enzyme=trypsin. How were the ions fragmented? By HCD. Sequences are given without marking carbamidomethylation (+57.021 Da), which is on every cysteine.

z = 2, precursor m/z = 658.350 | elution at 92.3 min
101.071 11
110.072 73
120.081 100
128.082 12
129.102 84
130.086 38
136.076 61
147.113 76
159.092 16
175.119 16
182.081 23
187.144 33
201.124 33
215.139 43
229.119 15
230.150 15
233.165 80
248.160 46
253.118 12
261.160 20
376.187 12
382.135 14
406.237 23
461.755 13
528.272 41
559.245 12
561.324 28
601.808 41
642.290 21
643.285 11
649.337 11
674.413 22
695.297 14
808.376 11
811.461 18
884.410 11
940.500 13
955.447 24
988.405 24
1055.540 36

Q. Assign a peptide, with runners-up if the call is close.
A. {"LFN[Deamidated]EHIEALTK": 0.99}

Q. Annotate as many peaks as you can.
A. 120.08 [imm(F)], 129.10 [y1-18], 233.17 [a2], 147.11 [y1], 110.07 [imm(H)], 248.16 [y2], 215.14 [internal-LT], 601.81 [y10^2+], 528.27 [y9^2+], 130.09 [y1-17], 1055.54 [y9], 187.14 [internal-LT-28], 561.32 [y5], 955.45 [b8], 406.24 [y7^2+], 674.41 [y6], 642.29 [b5], 261.16 [b2], 811.46 [y7], 230.15 [y2-18], 382.14 [internal-N[Deamidated]EH], 461.76 [y8-18^2+], 940.50 [y8], 376.19 [b3], 649.34 [prec-18^2+], 884.41 [b7]

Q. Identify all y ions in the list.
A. y1, y2, y5, y6, y7, y8, y9 and y10.